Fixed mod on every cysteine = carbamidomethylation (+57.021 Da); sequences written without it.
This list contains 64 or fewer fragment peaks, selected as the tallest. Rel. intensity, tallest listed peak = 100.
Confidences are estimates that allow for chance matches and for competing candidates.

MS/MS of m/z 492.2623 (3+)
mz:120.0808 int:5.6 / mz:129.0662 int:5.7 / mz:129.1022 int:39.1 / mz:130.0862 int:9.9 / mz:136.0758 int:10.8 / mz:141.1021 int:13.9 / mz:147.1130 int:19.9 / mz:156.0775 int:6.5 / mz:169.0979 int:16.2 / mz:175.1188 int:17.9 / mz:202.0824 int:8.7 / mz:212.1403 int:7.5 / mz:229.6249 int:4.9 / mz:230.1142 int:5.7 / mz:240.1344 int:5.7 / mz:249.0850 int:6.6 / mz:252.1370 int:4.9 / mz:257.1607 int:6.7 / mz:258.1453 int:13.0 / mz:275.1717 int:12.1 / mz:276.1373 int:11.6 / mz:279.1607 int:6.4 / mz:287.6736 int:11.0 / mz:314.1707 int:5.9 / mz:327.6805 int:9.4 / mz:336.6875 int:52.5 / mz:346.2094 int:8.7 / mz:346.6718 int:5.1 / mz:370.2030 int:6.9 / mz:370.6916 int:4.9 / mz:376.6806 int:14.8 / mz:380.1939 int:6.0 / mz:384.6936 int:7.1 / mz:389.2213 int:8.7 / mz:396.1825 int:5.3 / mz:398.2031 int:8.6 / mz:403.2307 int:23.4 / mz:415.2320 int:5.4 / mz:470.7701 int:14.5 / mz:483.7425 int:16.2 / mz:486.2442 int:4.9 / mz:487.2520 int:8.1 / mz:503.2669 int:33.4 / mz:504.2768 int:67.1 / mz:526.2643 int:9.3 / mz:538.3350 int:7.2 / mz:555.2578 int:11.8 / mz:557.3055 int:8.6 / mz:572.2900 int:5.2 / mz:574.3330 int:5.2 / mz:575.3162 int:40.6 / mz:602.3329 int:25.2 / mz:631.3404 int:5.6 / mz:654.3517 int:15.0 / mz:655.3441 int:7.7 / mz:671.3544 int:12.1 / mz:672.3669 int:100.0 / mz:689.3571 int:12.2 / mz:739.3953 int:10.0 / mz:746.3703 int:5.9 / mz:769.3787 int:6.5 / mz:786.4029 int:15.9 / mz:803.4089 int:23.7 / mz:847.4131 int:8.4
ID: M[Oxidation]KLNVSNPATGAQK (confidence 99%)
Modifications: oxidation on M1
Calculated mass: 1473.7610 Da
Mass error: +2.8 ppm
Bonds covered: 12 of 13
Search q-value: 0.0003
Precursor neutral mass: 1473.765 Da
Marked peaks: 147.1130 y(1), 275.1717 y(2), 346.2094 y(3), 403.2307 y(4), 504.2768 y(5), 575.3162 y(6), 672.3669 y(7), 336.6875 y(7)^2+, 786.4029 y(8), 276.1373 b(2), 389.2213 b(3), 503.2669 b(4), 252.1370 b(4)^2+, 602.3329 b(5), 803.4089 b(7), 129.1022 y(1)-18, 130.0862 y(1)-17, 257.1607 y(2)-18, 258.1453 y(2)-17, 487.2520 y(5)-17, 557.3055 y(6)-18, 654.3517 y(7)-18, 655.3441 y(7)-17, 327.6805 y(7)-18^2+, 769.3787 y(8)-17, 212.1403 b(2)-64, 538.3350 b(5)-64, 671.3544 b(6)-18, 129.0662 GA internal, 141.1021 PA-28 internal, 169.0979 PA internal, 202.0824 SN internal, 230.1142 ATG internal, 398.2031 VSNP internal, 526.2643 PATGAQ internal

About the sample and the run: The material is from Sporothrix sp. Proteolytic enzyme: trypsin. Spectra were recorded on Orbitrap Exploris 480 using HCD fragmentation.